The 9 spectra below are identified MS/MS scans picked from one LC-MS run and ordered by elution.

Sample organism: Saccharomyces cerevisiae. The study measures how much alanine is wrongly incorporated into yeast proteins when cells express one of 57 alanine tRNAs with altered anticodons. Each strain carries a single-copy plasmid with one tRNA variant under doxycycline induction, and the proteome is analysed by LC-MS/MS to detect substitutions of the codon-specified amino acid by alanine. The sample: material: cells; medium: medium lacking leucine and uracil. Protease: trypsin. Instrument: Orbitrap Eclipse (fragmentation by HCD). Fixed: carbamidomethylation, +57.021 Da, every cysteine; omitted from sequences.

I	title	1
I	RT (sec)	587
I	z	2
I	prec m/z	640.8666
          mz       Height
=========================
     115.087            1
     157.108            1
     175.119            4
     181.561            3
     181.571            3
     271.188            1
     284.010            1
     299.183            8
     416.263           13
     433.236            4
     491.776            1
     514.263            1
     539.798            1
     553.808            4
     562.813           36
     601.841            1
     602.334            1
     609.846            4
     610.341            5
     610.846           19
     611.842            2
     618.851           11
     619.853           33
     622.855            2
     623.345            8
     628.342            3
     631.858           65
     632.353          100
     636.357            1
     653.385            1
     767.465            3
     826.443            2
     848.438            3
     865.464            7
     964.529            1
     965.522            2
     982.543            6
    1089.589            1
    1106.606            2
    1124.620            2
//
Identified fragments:
115.09	a(2)
157.11	y(1)-18
175.12	y(1)
271.19	a(3)
299.18	b(3)
416.26	y(3)
433.24	b(8)^2+
491.78	y(8)^2+
514.26	y(4)-17
553.81	b(10)^2+
628.34	y(5)
631.86	precursor-18^2+
632.35	precursor-17^2+
636.36	b(6)-17
653.39	b(6)
848.44	b(8)-17
865.46	b(8)
964.53	y(8)-18
965.52	y(8)-17
982.54	y(8)
1089.59	b(10)-17
1106.61	b(10)
Peptide: AARPTRPDK(+42.01)AR, probable
Explained intensity: 63%

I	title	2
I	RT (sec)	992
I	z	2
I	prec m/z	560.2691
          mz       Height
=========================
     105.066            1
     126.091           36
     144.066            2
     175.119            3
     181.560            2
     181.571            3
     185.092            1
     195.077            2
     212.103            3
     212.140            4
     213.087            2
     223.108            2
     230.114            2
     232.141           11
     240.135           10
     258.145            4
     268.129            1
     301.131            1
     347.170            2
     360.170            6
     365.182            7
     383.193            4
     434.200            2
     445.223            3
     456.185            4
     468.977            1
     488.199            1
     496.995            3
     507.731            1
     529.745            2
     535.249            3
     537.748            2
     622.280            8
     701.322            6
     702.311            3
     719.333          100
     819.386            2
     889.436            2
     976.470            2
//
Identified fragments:
126.09	imm K(ac)-17
144.07	b(1)
175.12	y(1)
185.09	int(PS)
213.09	b(2)-18
232.14	y(2)
240.14	int(SK(+42.01)-18)
258.15	int(SK(+42.01))
268.13	y(5)^2+
347.17	y(3)
360.17	y(7)^2+
383.19	b(3)-18
434.20	y(4)
445.22	y(8)^2+
488.20	int(PSTSD)
535.25	y(5)
622.28	y(6)
701.32	y(7)-18
702.31	y(7)-17
719.33	y(7)
889.44	y(8)
976.47	y(9)
Peptide: (+42.01)-TSK(+42.01)PSTSDGR, secure
Explained intensity: 84%

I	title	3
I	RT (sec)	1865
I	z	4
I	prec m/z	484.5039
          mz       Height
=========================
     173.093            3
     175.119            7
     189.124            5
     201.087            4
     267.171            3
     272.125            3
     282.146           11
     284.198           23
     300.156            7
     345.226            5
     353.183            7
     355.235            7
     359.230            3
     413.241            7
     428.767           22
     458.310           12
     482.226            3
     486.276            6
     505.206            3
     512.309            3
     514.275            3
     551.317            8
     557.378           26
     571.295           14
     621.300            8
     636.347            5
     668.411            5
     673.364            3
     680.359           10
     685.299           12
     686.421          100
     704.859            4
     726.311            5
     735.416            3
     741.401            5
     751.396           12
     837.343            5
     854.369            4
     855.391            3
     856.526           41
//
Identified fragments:
175.12	y(1)
636.35	y(5)
704.86	y(12)^2+
735.42	y(6)
Peptide: VANELGDHGHK(+42.01)VGYQIR, probable
Explained intensity: 4%

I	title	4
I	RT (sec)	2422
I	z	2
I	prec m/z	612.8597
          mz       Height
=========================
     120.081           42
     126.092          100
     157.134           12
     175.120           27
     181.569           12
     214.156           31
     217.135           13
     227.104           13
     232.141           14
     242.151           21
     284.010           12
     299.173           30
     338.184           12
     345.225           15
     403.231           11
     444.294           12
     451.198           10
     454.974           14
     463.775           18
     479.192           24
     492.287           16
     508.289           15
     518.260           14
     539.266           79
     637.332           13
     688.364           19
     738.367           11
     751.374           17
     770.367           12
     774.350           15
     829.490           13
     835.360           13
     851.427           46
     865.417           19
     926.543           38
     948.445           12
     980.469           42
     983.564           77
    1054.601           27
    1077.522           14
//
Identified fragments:
126.09	imm K(ac)-17
175.12	y(1)
214.16	a(2)
232.14	y(2)
242.15	b(2)
299.17	b(3)
345.23	y(3)
444.29	y(4)
463.78	y(9)^2+
492.29	y(10)^2+
829.49	y(8)
926.54	y(9)
983.56	y(10)
1054.60	y(11)
Peptide: K(+42.01)AGPGSQLVIGR, secure
Explained intensity: 46%

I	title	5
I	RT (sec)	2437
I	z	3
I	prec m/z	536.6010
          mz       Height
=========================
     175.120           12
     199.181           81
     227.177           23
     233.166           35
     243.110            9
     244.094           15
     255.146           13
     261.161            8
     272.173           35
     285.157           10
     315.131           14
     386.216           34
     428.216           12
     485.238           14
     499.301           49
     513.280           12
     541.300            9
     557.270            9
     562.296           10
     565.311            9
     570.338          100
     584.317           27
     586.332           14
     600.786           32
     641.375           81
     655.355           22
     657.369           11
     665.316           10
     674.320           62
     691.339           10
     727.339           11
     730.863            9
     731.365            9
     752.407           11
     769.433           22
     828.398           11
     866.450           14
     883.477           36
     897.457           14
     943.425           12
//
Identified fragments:
175.12	y(1)
233.17	a(2)
261.16	b(2)
557.27	y(9)^2+
562.30	y(5)
600.79	y(10)^2+
665.32	y(11)-18^2+
674.32	y(11)^2+
691.34	y(6)
730.86	y(12)^2+
731.37	y(12)^2+ isotope
828.40	y(7)
943.43	y(8)
Peptide: FLFSK(+42.01)DHEAQSTR, secure
Explained intensity: 25%

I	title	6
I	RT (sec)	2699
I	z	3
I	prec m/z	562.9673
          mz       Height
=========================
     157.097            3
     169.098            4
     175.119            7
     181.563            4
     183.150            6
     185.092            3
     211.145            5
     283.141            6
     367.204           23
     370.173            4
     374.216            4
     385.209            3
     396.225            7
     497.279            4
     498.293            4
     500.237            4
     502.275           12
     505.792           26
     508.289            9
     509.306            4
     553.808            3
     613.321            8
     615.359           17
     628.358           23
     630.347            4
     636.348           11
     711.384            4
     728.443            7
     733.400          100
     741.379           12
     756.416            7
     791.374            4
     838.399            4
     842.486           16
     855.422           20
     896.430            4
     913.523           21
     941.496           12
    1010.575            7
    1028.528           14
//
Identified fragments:
157.10	int(PS-28)
175.12	y(1)
183.15	a(2)
185.09	int(PS)
211.15	b(2)
367.20	y(5)^2+
385.21	b(4)
498.29	b(5)
500.24	int(PSSLD)
508.29	y(3)
613.32	b(6)
636.35	y(4)
733.40	y(5)
741.38	b(7)
838.40	b(8)-17
855.42	b(8)
Peptide: LPSSLDQNVPQYK(+42.01)R, secure
Explained intensity: 51%

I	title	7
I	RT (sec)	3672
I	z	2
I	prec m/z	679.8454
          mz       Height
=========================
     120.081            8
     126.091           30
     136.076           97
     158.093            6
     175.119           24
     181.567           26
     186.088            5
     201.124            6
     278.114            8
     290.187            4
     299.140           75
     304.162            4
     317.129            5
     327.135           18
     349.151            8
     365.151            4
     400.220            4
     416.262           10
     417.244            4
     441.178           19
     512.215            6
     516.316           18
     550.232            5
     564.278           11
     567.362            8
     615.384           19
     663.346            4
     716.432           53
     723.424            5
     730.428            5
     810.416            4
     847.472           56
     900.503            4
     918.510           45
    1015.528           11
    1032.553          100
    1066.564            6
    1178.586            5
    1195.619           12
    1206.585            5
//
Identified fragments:
136.08	imm Y
158.09	y(1)-17
175.12	y(1)
186.09	int(NA)
201.12	int(TV)
278.11	int(YN)
299.14	a(2)
304.16	y(2)
317.13	int(NAM)
327.14	b(2)
349.15	int(YNA)
400.22	y(3)-17
417.24	y(3)
441.18	b(3)
512.22	b(4)
516.32	y(4)
615.38	y(5)
716.43	y(6)
847.47	y(7)
900.50	y(8)-18
918.51	y(8)
1015.53	y(9)-17
1032.55	y(9)
1178.59	y(10)-17
1195.62	y(10)
Peptide: YYNAMTVVLER, secure
Explained intensity: 82%

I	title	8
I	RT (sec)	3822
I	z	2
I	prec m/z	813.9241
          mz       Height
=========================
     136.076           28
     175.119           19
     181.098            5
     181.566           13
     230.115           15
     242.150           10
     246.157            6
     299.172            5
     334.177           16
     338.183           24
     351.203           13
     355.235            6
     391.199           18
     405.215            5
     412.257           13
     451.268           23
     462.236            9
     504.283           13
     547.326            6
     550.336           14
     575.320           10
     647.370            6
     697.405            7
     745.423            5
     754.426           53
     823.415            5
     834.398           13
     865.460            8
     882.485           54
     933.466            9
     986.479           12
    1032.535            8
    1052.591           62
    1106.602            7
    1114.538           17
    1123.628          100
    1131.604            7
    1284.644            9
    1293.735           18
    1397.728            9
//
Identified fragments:
136.08	imm Y
175.12	y(1)
230.12	b(2)
823.42	y(6)
986.48	y(7)
1114.54	y(8)
1284.64	y(9)
1397.73	y(10)
Peptide: TQLK(+42.01)QYCFELVR, secure
Explained intensity: 17%

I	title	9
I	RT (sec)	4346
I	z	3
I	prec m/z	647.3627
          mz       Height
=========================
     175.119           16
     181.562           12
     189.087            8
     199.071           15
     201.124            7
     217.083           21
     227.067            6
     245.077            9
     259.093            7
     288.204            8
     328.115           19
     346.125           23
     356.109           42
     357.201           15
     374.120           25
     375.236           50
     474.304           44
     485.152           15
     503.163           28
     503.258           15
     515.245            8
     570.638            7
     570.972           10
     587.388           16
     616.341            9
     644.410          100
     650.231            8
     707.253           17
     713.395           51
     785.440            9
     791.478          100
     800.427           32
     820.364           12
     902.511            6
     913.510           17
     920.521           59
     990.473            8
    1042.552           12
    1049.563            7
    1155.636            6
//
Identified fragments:
175.12	y(1)
357.20	y(6)^2+
503.26	y(4)
616.34	y(5)
713.40	y(6)
785.44	b(7)
800.43	y(7)
913.51	y(8)
1042.55	y(9)
1155.64	y(10)
Peptide: ITESLAK(+42.01)LELSPIAQER, probable; alternatively (+42.01)-ITESLAKLELSPIAQER, outside chance
Localization is not certain.
Explained intensity: 21%